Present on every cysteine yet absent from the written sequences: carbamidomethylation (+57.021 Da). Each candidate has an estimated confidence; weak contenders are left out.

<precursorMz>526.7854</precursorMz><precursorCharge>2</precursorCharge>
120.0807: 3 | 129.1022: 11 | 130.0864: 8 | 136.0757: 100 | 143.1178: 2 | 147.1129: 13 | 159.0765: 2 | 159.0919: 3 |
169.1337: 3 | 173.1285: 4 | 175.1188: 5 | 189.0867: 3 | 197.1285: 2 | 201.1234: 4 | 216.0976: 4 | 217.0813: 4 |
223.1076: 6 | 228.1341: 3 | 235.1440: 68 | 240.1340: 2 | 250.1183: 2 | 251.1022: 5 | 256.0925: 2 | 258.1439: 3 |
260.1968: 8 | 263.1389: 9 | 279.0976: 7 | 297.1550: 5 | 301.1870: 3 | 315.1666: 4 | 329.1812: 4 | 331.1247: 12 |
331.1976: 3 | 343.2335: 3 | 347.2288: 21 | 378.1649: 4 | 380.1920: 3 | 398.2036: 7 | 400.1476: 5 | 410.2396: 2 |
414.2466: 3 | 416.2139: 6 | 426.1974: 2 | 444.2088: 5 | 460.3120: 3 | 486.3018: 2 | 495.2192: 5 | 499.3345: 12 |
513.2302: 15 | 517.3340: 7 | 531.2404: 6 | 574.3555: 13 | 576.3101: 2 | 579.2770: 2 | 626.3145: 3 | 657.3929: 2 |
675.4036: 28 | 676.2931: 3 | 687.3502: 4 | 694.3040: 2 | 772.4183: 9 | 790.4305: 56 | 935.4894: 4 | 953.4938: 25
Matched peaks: y1 (147.1129), y2 (260.1968), y3 (347.2288), y4 (460.3120), y5 (517.3340), y6 (574.3555), y7 (675.4036), y8 (790.4305), y9 (953.4938), b2 (263.1389), b3 (378.1649), y1-H2O (129.1022), y1-NH3 (130.0864), y7-H2O (657.3929), y8-H2O (772.4183), y9-H2O (935.4894), a2 (235.1440), internal-TG (159.0765), internal-LS-CO (173.1285), internal-DT-CO (189.0867), internal-LS (201.1234), internal-TGG (216.0976), internal-DT (217.0813), internal-GGL (228.1341), internal-GLS-H2O (240.1340), internal-YD-CO (251.1022), internal-GLS (258.1439), internal-YD (279.0976), internal-GGLS (315.1666), internal-TGGL (329.1812), internal-DTGG (331.1247), imm. Y (136.0757)
Peptide call: VYDTGGLSIK (prob. 0.99)
Monoisotopic mass: 1051.5550 Da; Precursor mass error: +1.2 ppm; Intensity explained: 77%; Cleavages seen: 9 of 9; Protein: Probable aminopeptidase NPEPL1 (NPEPL1, Q8NDH3); Residues: 263-272; Protein's organism: Homo sapiens; Order not shown by the fragments: none

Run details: Sample organism: Homo sapiens. Fragmentation used: HCD.